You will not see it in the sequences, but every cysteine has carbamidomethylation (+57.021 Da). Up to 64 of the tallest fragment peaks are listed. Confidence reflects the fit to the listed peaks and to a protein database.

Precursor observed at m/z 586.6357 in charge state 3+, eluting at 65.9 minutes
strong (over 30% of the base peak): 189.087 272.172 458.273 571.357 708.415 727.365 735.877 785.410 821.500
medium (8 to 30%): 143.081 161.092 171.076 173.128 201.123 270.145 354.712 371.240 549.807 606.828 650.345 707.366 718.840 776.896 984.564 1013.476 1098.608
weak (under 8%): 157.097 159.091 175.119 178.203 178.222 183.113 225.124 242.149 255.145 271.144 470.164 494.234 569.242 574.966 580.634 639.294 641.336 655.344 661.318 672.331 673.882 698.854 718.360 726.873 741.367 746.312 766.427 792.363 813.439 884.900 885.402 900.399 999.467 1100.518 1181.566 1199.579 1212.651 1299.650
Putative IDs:
* STVGNSNNYLHLSVPR: 99%
Formula: C75H120N24O25
Calculated mass: 1756.8856 Da
Precursor mass error: -0.2 ppm
Share of listed intensity explained: 80%
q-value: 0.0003
Precursor neutral mass: 1756.885 Da
Specificity: one end was not made by the enzyme
Order taken from the database: S1-T2
Peak assignments: y13 2+ = 735.877, y6 = 708.415, y13-NH3 2+ = 727.365, y5 = 571.357, y2 = 272.172, y4 = 458.273, y7 = 821.500, b2 = 189.087, y14 2+ = 785.410, y11 2+ = 650.345, internal TV-CO = 173.128, b3-H2O = 270.145, a2 = 161.092, y12 2+ = 707.366, b2-H2O = 171.076, y8 = 984.564, y10 2+ = 606.828, y3 = 371.240, y14-NH3 2+ = 776.896, internal TV = 201.123, y9 = 1098.608, y6 2+ = 354.712, y9 2+ = 549.807, y12-NH3 2+ = 698.854, y1 = 175.119, y10 = 1212.651, y11-H2O 2+ = 641.336, y13-H2O 2+ = 726.873, y2-NH3 = 255.145, precursor-H2O 3+ = 580.634, internal TV-H2O = 183.113, internal VG = 157.097

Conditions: The sample analysed here came from Macaca mulatta. Conditions of this sample: material: depleted plasma; health: cortical injury of primary motor cortex; time: 14 days after injury (before second infusion). Digest: trypsin. Precursors were fragmented using HCD; instrument: Orbitrap Fusion Lumos.